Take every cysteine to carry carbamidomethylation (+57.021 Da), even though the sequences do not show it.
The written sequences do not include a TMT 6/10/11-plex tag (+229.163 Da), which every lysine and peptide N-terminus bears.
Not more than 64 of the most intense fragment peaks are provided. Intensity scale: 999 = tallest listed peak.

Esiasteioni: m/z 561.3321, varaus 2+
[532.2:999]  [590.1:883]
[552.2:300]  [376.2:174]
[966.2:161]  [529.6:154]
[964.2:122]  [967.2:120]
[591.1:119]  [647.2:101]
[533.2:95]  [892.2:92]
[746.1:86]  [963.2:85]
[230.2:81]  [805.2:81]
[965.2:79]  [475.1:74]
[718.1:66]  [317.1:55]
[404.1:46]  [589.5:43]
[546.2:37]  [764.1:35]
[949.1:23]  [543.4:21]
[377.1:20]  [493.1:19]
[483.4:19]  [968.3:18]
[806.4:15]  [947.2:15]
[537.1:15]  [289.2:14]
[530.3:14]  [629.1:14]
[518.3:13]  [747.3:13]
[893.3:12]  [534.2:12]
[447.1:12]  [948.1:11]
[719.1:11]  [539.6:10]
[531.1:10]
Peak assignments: y1 376.2, y3 532.2, y6 805.2, b1 317.1, b2 404.1, b4 590.1, b6 746.1, y4 or b5 647.2, prec-H2O^2+ 552.2, y1 isotope 377.1, y3 isotope 533.2, b4 isotope 591.1, b6 isotope 747.3, y6 isotope 806.4
Top candidate: SSAN[+0.9840]GVK
Match confidence: secure
Not ruled out: none
Molecular formula: C42[13C]8H86N10[15N]2O16; Calculated mass: 1120.6494 Da; Precursor error: +0.2 ppm; Protein's organism: Mus musculus

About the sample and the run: The specimen is from Mus musculus. The proteins were cleaved with trypsin. Precursors were fragmented using CID. Fragment tolerance: 0.5 m/z.